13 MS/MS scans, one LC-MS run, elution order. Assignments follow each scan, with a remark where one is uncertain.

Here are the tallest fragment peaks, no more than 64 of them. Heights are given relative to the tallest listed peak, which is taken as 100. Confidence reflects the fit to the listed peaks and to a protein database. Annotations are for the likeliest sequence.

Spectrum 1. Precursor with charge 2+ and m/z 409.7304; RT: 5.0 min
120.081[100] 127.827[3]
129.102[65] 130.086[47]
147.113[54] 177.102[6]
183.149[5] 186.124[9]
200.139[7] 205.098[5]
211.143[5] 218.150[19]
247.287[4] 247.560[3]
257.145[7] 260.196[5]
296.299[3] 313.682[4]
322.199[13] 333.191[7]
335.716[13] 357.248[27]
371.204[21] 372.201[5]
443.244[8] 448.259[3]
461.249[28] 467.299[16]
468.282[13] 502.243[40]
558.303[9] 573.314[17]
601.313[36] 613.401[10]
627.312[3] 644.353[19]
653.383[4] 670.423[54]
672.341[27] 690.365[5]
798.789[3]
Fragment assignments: y1+ (147.113), y2+ (218.150), y4+ (448.259), b3+ (371.204), b4+ (502.243), b5+ (601.313), y1-H2O+ (129.102), y1-NH3+ (130.086), y2-H2O+ (200.139), a5+ (573.314)
Matches:
#1 RVDMVAK, moderate

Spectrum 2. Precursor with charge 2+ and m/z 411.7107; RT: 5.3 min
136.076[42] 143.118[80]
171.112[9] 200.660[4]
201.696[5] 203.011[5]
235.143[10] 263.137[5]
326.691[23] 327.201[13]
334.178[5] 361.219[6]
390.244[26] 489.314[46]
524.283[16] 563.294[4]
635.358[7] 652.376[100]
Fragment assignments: none made
Matches: none found

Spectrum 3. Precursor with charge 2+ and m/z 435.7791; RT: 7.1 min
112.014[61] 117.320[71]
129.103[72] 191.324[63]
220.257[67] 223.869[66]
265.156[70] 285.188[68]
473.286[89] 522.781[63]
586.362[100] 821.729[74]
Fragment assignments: y4+ (473.286), y5+ (586.362), b3+ (285.188)
Matches:
#1 GKVIAINR, very weak

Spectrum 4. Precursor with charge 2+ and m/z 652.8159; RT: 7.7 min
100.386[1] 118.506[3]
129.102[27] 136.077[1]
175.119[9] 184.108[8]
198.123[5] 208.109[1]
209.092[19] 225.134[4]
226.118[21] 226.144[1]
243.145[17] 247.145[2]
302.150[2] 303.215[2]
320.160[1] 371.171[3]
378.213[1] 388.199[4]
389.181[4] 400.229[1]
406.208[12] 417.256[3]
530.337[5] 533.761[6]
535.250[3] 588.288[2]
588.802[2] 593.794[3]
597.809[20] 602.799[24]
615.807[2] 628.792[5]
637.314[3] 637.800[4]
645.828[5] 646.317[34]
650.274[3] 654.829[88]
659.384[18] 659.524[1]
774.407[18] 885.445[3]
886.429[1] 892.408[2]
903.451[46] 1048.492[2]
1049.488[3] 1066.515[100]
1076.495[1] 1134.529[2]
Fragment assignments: none made
Matches: no confident match

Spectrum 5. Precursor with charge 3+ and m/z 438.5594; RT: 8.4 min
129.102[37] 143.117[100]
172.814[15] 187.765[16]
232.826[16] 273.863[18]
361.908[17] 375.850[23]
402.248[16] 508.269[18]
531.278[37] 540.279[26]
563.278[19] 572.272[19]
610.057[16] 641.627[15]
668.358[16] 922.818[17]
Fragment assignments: y3+ (402.248), y5+ (668.358), y9++ (572.272), y9-H2O++ (563.278), a2+ (143.117)
Matches:
#1 GIEM[Oxidation]AKEHINR, strong
Error: +0.5 ppm | Matched intensity: 39% | Backbone bonds with an ion: 3 of 10 | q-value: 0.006

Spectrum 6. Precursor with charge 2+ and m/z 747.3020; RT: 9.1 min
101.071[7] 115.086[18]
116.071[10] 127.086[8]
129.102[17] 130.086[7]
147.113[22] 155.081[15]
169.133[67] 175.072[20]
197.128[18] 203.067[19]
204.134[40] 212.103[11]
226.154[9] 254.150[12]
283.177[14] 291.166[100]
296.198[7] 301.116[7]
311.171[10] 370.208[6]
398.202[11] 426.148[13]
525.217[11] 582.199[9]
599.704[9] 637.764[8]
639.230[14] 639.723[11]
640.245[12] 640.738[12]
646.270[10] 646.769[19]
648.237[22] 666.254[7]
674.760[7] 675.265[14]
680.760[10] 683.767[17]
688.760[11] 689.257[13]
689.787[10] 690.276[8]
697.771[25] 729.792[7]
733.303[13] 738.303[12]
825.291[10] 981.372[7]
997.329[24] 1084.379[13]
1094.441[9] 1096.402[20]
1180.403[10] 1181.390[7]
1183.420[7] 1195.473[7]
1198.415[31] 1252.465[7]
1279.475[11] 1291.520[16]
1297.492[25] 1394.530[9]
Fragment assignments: none made
Matches: no confident match

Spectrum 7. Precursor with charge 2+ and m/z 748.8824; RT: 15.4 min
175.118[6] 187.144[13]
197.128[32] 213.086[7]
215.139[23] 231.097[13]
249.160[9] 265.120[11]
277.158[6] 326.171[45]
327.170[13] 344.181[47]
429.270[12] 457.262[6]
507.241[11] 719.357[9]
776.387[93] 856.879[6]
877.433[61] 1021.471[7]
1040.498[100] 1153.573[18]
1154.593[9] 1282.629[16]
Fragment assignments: none made
Matches: unknown

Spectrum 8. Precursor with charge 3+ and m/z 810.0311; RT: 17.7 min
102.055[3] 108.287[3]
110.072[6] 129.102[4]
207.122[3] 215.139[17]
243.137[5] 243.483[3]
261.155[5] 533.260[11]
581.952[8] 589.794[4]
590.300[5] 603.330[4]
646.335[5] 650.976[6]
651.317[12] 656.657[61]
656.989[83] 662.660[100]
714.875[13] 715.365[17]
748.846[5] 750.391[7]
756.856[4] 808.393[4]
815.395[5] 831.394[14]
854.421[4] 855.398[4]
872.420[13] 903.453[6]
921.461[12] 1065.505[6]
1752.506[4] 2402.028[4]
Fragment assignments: none made
Matches: unknown

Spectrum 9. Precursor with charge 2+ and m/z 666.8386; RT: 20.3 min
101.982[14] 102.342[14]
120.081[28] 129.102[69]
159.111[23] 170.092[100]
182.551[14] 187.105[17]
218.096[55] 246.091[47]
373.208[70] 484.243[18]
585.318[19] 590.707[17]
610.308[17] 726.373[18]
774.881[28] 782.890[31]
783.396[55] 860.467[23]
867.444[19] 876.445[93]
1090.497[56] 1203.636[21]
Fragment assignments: none made
Matches: unassigned

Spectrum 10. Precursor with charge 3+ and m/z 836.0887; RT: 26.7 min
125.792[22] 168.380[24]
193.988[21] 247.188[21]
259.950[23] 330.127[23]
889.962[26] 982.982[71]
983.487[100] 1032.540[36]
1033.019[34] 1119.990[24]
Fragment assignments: y15++ (889.962), y17++ (982.982), y18++ (1032.540), b3+ (330.127), y17++ iso1 (983.487)
Matches:
#1 AEELVGEYTEIMPGRPTIAHHR, weak

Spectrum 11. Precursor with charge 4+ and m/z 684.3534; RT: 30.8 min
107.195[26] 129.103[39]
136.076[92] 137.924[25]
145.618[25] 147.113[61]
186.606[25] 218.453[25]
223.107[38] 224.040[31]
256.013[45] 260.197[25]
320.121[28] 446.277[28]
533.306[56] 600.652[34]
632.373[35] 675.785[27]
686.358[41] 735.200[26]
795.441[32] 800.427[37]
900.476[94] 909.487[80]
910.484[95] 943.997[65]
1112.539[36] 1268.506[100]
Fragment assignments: none made
Matches: unknown

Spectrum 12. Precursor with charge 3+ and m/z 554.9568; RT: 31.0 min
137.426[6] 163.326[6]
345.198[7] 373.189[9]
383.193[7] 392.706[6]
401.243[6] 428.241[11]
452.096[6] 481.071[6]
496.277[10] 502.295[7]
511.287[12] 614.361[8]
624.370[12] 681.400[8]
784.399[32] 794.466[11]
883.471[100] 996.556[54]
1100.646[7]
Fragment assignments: none made
Matches: none found

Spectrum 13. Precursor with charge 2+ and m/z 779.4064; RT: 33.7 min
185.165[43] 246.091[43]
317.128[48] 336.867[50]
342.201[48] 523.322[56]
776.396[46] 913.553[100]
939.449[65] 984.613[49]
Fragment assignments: y9+ (913.553), b2+ (246.091), b3+ (317.128), PGIALA internal (523.322)
Matches:
#1 MNAEQAPGIALAIMK, weak

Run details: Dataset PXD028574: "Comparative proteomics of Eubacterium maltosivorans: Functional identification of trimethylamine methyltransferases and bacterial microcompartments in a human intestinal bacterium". The sample material stems from Eubacterium maltosivorans. Eubacterium maltosivorans, a human gut bacterium, was grown on different quaternary amines (carnitine, choline, betaine) and a further condition to identify proteins such as trimethylamine methyltransferases and bacterial microcompartment proteins involved in their degradation. Each condition was done in two biological replicates and analysed by shotgun proteomics. Sample details: material: cells; medium: basal medium with 2.5 g/L peptone and 2.5 g/L yeast extract; treatment: betaine; dose: 20 mM; time: late exponential phase. The digest was prepared with trypsin. The peptide ions were fragmented by HCD; the mass spectrometer was Orbitrap Exploris 480.